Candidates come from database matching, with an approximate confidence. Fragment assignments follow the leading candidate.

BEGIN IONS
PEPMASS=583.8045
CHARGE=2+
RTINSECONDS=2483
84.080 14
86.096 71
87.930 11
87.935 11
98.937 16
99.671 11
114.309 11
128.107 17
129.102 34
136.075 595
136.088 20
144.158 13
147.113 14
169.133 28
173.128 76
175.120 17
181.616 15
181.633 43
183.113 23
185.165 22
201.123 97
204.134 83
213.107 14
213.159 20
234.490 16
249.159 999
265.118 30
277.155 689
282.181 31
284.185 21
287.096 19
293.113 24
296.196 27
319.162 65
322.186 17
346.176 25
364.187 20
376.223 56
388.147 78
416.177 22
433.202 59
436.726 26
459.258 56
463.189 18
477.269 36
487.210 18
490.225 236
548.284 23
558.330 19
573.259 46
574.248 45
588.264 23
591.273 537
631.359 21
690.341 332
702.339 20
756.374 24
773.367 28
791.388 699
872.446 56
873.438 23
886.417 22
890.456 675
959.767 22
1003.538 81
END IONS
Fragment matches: 147.113 [y1+ +K], 204.134 [y2+ +G], 319.162 [y3+ +D], 433.202 [y4+ +N], 490.225 [y5+ +G], 591.273 [y6+ +T], 690.341 [y7+ +V], 791.388 [y8+ +T], 890.456 [y9+ +V], 1003.538 [y10+ +L], 277.155 [b2+ +YL], 376.223 [b3+ +V], 477.269 [b4+ +T], 129.102 [y1-H2O+], 416.177 [y4-NH3+], 573.259 [y6-H2O+], 574.248 [y6-NH3+], 872.446 [y9-H2O+], 873.438 [y9-NH3+], 436.726 [y9-H2O++], 459.258 [b4-H2O+], 558.330 [b5-H2O+], 249.159 [a2+], 173.128 [int VT-CO], 183.113 [int VT-H2O], 185.165 [int LV-CO], 201.123 [int VT], 213.159 [int LV], 287.096 [int GND], 388.147 [int TGND], 84.080 [Imm-K-NH3], 86.096 [Imm-L/I], 136.075 [Imm-Y]
Ranked matches:
#1 YLVTVTGNDGK - 0.99
Formula: C51H83N13O18
Precursor error: -3.0 ppm
Bond coverage: 10 of 10
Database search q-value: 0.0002
Precursor neutral mass: 1165.594 Da
Residues whose order the peaks leave open: none

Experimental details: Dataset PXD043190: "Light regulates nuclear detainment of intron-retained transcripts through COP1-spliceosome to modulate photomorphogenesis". The sample comes from Arabidopsis thaliana. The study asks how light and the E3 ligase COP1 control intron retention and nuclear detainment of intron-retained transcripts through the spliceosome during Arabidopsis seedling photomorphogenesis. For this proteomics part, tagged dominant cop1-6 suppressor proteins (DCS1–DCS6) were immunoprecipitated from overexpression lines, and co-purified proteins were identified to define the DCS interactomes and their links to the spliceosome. Recorded for this sample: genotype: DCS3 overexpression (HA tag); treatment: immunoprecipitation bait DCS3 (HA tag). Enzyme used for proteolysis: trypsin. For these measurements the instrument was Orbitrap Fusion and fragmentation was done by HCD.